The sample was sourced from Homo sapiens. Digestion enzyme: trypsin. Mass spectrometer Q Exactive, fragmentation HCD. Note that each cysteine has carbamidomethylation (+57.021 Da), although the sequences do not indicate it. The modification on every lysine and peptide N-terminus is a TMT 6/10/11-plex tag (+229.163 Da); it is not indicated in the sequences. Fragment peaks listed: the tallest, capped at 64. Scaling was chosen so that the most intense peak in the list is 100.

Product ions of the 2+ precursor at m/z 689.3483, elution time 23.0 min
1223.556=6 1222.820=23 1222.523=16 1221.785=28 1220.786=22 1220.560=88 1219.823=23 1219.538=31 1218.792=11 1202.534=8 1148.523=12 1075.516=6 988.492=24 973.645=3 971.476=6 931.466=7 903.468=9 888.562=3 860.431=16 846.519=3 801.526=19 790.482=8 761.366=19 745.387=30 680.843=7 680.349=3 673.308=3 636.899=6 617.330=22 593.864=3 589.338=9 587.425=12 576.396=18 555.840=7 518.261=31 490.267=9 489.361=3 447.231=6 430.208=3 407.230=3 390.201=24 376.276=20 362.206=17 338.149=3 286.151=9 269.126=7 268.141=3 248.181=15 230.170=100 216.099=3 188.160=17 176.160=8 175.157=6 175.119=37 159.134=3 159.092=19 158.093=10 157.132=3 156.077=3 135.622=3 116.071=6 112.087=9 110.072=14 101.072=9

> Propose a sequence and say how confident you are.
1. CQVAGWGSQR - firm

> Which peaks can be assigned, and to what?
230.17 = cleaved tag; 175.12 = y1; 518.26 = b2; 745.39 = b5; 988.49 = b7; 390.20 = b1; 617.33 = b3; 761.37 = y7; 159.09 = immonium W; 362.21 = a1; 860.43 = y8; 158.09 = y1-NH3; 286.15 = y2-NH3; 903.47 = a6; 589.34 = a3; 112.09 = immonium R-NH3; 490.27 = a2; 101.07 = immonium Q; 680.84 = precursor-NH3++; 931.47 = b6; 1075.52 = b8; 447.23 = y4; 971.48 = b7-NH3; 430.21 = y4-NH3; 673.31 = y6-NH3; 680.35 = precursor-H2O++

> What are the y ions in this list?
y1, y4, y7 and y8.

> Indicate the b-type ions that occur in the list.
b1, b2, b3, b5, b6, b7 and b8.